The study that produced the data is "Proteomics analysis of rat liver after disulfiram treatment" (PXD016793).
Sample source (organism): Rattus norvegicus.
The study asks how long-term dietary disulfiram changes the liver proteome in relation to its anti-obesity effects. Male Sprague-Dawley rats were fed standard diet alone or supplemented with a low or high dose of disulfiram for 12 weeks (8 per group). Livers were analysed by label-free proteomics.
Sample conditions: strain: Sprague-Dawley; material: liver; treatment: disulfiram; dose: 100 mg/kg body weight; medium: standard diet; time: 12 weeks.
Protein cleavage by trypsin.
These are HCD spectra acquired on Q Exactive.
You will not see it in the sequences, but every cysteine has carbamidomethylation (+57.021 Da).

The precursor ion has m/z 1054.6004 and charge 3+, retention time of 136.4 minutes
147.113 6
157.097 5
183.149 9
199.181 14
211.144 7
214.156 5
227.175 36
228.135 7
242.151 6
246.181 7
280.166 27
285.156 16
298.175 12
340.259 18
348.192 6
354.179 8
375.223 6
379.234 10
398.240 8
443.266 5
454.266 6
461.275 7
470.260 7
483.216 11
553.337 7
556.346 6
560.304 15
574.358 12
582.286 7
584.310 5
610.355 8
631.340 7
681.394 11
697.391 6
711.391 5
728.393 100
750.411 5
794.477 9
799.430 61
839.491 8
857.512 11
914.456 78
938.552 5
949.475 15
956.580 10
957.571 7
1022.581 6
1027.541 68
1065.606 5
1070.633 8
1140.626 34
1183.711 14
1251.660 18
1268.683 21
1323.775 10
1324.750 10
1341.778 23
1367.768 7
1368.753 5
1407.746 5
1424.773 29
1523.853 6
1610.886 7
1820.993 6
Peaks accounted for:
728.393,y7
914.456,y9
1027.541,y10
799.430,y8
227.175,b2
1140.626,y11
1424.773,y14
280.166,internal PLS-H2O
1341.778,b13
1268.683,y12
340.259,b3
1251.660,y12-NH3
285.156,internal NLG
560.304,y5
1183.711,b11
199.181,a2
574.358,b5
298.175,internal PLS
857.512,b8
483.216,internal PAGQE
956.580,b9
1324.750,b13-NH3
1323.775,b13-H2O
183.149,internal PL-CO
398.240,internal GVQL
354.179,internal PAGQ
1070.633,b10
610.355,internal PSVVNL
246.181,y2
1610.886,y16
211.144,internal PL
631.340,y6
228.135,internal NL
582.286,internal PAGQEV
461.275,internal LLFS
470.260,internal QLLD
553.337,internal PLSVGV
454.266,internal PLSVG
1523.853,y15
242.151,internal QL
348.192,internal LFS
147.113,y1
556.346,b5-H2O
375.223,y3
214.156,internal QL-CO
1407.746,y14-NH3
157.097,internal VG
Proposed peptide: LLLFSPSVVNLGTPLSVGVQLLDAPAGQEVK (0.99)
Modified residues: none
Explained intensity: 87%
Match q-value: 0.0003
Observed mass: 3160.779 Da
Residues whose order the peaks leave open: F4-S5, P6-V8, G12-T13, P14-L15, G18-V19, G27-Q28